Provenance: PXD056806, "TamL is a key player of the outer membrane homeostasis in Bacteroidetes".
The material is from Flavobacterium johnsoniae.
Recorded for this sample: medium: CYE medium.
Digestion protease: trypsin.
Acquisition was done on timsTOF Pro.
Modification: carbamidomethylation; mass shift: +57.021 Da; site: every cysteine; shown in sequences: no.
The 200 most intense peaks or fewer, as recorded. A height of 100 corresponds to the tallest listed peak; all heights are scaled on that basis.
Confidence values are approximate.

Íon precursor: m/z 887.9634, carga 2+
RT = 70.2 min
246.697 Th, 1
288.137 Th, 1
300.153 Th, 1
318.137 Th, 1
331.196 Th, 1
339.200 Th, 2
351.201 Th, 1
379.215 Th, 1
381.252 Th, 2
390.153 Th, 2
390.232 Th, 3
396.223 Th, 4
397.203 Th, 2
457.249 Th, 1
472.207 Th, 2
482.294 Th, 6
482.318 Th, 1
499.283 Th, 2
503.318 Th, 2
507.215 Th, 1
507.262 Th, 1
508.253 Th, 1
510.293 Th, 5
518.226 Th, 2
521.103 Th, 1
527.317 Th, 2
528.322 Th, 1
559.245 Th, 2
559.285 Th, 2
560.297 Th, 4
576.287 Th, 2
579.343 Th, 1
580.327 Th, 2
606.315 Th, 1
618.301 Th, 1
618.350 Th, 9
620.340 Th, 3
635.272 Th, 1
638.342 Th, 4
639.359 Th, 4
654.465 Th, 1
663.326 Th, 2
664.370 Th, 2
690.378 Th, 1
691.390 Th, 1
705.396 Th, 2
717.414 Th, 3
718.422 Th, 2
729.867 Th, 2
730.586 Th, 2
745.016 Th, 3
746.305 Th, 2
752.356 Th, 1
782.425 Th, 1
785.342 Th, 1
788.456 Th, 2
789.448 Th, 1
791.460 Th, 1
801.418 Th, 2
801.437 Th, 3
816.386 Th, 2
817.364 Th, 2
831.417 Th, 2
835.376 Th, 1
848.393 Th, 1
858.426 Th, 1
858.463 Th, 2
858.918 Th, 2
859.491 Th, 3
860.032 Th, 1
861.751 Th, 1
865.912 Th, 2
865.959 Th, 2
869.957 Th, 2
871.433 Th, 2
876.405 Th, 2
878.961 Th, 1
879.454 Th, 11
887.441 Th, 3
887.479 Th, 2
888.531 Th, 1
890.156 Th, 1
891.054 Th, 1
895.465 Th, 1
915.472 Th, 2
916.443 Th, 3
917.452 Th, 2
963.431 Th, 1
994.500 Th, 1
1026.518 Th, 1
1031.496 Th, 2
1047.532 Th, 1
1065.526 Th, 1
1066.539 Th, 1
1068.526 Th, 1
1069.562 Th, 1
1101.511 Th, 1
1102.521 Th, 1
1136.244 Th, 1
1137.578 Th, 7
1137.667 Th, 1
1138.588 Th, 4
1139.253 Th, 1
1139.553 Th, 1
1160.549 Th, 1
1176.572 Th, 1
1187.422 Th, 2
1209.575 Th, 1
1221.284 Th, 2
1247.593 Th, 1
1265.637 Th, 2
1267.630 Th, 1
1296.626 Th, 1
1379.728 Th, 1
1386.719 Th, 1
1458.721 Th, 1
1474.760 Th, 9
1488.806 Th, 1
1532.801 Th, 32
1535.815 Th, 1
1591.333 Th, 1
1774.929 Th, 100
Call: IEGPIQYDAAVDLSVGK
Confidence: 99%
Other contenders: none found
Elemental formula: C79H127N19O27
Monoisotopic mass: 1773.9149 Da
Precursor error: -1.5 ppm
Intensity explained: 62%
Bonds covered: 13 of 16
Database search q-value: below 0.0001
Source protein: Phosphate acetyltransferase (SAMN05444388_10446, A0A1M5M4L0)
Location: 605-621
Observed mass: 1773.912 Da
Assignments: 300.153 b3, 339.200 internal PIQ, 390.232 y4, 396.223 internal GPIQ, 397.203 b4, 482.294 a5, 503.318 y5, 510.293 b5, 560.297 y11-H2O²⁺, 618.350 y6, 620.340 b6-H2O, 638.342 b6, 717.414 y7, 718.422 y7+i, 729.867 y14-NH3²⁺, 788.456 y8, 801.418 b7, 831.417 y16²⁺, 859.491 y9, 878.961 prec-H2O²⁺, 879.454 prec-NH3²⁺, 916.443 b8, 917.452 b8+i, 1137.578 y11, 1138.588 y11+i, 1139.553 b11-H2O, 1265.637 y12, 1458.721 y14-NH3, 1532.801 y15, 1774.929 prec